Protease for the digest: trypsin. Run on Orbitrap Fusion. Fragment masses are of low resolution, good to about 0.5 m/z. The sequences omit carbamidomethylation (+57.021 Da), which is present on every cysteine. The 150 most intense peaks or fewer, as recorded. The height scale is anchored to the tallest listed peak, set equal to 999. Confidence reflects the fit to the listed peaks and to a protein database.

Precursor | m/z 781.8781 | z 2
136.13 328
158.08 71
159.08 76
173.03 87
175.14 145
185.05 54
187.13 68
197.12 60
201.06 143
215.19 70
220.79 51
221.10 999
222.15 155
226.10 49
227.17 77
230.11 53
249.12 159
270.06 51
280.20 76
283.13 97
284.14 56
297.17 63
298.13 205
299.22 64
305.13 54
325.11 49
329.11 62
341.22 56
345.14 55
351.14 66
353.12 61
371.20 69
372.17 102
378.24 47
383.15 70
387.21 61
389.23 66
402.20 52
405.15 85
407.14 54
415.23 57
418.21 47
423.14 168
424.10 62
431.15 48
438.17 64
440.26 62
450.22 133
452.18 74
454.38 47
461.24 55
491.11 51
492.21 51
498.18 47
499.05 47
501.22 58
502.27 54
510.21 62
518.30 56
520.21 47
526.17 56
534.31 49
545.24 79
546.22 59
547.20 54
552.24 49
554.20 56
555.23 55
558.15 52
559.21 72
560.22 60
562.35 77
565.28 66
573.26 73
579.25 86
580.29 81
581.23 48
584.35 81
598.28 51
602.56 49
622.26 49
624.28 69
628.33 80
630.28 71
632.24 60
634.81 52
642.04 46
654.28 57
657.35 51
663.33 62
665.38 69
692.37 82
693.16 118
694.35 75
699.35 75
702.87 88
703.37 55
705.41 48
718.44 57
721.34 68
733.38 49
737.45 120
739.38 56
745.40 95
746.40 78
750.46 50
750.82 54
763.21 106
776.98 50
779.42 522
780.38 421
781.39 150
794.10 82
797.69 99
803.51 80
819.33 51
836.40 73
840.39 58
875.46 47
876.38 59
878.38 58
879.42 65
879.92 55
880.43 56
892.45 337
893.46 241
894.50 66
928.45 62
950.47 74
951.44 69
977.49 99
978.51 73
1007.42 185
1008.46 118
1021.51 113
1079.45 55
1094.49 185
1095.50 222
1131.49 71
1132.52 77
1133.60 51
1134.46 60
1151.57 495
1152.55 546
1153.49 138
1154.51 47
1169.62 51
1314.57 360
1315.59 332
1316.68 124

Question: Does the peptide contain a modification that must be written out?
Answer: The answer is no.

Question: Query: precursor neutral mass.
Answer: Computed: 1561.742 Da. Method: (m/z − 1.00728) × 2.

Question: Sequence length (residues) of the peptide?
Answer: 13 residues.

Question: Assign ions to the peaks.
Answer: 221.10 a(2), 779.42 y(6), 1151.57 y(10), 1314.57 y(11), 892.45 y(7), 1315.59 y(11) iso1, 136.13 immonium Y, 893.46 y(7) iso1, 1095.50 b(10)-18, 1094.49 y(9), 1007.42 y(8), 249.12 b(2), 175.14 y(1), 450.22 y(3), 1008.46 y(8) iso1, 579.25 y(4), 692.37 y(5), 158.08 y(1)-17, 305.13 y(2)-17, 875.46 y(7)-17

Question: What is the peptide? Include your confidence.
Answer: TFYGSDISLEQFR
Reliability: 99%
Other contenders: none in contention

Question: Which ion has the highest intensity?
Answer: m/z: 221.10 | Ion: a(2) | Description: the first 2 residues (TF), charge 1+, minus CO

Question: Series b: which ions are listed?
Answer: b2.

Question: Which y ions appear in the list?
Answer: y1, y3, y4, y5, y6, y7, y8, y9, y10 and y11.

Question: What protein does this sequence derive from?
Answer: glutathione gamma-glutamylcysteinyltransferase (Tery_2472, Q111Z2), residues 145 to 157.